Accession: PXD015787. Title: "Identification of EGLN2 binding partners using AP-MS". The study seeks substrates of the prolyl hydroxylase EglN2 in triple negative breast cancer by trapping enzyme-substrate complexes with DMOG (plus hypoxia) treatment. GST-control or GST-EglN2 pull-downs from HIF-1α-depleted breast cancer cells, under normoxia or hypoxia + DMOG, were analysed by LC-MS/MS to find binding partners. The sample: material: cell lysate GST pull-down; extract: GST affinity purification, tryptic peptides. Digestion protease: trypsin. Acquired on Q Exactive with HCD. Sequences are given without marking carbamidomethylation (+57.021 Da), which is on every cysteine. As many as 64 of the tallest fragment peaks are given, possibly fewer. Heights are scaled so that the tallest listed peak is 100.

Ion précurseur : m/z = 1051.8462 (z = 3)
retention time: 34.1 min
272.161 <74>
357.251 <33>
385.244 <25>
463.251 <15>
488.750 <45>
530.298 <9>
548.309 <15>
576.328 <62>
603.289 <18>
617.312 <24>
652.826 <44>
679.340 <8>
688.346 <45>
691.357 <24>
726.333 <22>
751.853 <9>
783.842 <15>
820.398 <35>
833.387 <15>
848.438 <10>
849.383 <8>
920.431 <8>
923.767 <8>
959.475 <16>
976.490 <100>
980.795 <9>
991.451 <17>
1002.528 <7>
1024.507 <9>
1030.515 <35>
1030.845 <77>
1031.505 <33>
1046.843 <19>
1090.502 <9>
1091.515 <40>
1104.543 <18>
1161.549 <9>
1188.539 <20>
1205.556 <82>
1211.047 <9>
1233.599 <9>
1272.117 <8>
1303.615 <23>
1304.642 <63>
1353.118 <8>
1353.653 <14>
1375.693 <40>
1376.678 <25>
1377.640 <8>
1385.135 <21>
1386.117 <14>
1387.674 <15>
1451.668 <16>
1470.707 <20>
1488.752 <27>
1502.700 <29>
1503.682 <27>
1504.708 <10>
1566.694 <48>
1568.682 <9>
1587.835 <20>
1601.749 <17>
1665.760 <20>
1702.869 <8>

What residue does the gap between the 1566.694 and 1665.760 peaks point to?
Measured gap 99.066 versus residue mass 99.068: a match to valine (V).

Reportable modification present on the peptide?
Yes, report oxidation on M17.

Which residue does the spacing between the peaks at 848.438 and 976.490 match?
The spacing of 128.052 matches glutamine (Q), whose residue mass is 128.059.

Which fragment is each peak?
463.251 is y3 | 576.328 is y4 | 691.357 is y5 | 820.398 is y6 | 1091.515 is y9 | 1205.556 is y10 | 603.289 is y10^2 | 1451.668 is y12 | 726.333 is y12^2 | 1566.694 is y13 | 783.842 is y13^2 | 1665.760 is y14 | 833.387 is y14^2 | 1211.047 is y21^2 | 1303.615 is y23^2 | 1385.135 is y24^2 | 272.161 is b3 | 385.244 is b4 | 548.309 is b5 | 848.438 is b8 | 976.490 is b9 | 488.750 is b9^2 | 1233.599 is b11 | 617.312 is b11^2 | 1304.642 is b12 | 652.826 is b12^2 | 1375.693 is b13 | 688.346 is b13^2 | 1488.752 is b14 | 1587.835 is b15 | 1702.869 is b16 | 1188.539 is y10-NH3 | 751.853 is y13-CH4SO^2 | 1601.749 is y14-CH4SO | 530.298 is b5-H2O | 959.475 is b9-NH3 | 679.340 is b13-H2O^2 | 357.251 is a4 | 1030.515 is parent-CH4SO^3 | 1030.845 is parent-CH4SO^3 13C

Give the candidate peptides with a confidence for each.
TLGLYGKDQQEAALVDM(ox)VNDGVEDLRCK
Confidence: 99%

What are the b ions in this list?
b3, b4, b5, b8, b9, b11, b12, b13, b14, b15 and b16.

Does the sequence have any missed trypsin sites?
Missed sites: 2, after K7 and R26.

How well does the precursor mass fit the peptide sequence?
m/z (calc) = 1051.8445; error = +1.6 ppm.

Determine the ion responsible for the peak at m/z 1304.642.
mz=1304.642; ion=b12; description=the first 12 residues (TLGLYGKDQQEA), charge 1+